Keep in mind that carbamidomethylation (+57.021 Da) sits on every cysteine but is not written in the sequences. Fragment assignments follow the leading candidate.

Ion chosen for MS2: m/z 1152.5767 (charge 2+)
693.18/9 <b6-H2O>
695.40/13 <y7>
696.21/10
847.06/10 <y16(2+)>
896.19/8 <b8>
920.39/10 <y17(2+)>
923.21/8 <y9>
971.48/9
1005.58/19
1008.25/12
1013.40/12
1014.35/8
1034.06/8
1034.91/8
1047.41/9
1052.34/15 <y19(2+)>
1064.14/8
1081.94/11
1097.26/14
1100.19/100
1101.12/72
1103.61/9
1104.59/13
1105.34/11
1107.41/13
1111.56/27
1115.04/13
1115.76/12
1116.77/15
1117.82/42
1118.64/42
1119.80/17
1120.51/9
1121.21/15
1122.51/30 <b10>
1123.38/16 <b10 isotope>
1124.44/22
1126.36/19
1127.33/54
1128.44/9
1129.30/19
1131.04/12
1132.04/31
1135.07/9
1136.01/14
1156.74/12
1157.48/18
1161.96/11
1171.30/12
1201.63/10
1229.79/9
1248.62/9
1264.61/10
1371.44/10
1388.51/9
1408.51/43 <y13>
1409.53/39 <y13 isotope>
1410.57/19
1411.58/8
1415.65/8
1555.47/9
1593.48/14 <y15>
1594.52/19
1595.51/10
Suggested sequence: TVYTFVGQPECVVEGALHAAR
Estimated probability: 90%
Other possibilities: none in contention
Elemental formula: C102H158N28O31S; Monoisotopic mass: 2303.1369 Da; Matched intensity: 19%; Bonds covered: 8 of 20; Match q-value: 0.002; Neutral mass: 2303.139 Da; Order not shown by the fragments: T1-V2, Y3-T4, G7-Q8, P9-E10, C11-V12, V13-E14, G15-R21

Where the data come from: Sample details: material: liver. Digestion of the proteins employed trypsin. The method of fragmentation was CID. Expect fragment mass errors of up to 0.5 m/z.